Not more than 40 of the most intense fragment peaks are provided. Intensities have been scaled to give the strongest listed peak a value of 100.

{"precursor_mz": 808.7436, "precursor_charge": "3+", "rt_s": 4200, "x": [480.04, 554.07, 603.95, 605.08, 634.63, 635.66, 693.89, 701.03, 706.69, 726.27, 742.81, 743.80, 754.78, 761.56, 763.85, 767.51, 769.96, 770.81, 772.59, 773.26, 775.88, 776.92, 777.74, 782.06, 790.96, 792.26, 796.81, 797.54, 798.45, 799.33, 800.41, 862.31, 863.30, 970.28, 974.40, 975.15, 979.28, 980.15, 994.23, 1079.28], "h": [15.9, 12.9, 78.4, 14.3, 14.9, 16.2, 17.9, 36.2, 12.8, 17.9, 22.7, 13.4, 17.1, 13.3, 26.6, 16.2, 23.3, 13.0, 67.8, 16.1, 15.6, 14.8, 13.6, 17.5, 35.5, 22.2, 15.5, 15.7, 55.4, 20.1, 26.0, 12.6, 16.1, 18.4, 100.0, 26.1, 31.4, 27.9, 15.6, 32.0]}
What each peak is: [(798.45, "y8"), (603.95, "y12^2"), (726.27, "y15^2"), (769.96, "y16^2"), (979.28, "y20^2"), (554.07, "b5"), (706.69, "b14-H2O^2"), (701.03, "b6 or y7"), (862.31, "y18^2 or b17^2"), (799.33, "y8+i")]
Best match: GYM(ox)VSFGQSSGTPDPVPLSAIAVK
Assignment confidence: 85%
Next best: none in contention
Mods: oxidation on M3
Chemical formula: C108H170N26O35S
Bonds covered: 6 of 23

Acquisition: Peptides were produced with trypsin as the protease. Fragmentation mode: CID. Fragment tolerance: 0.5 m/z.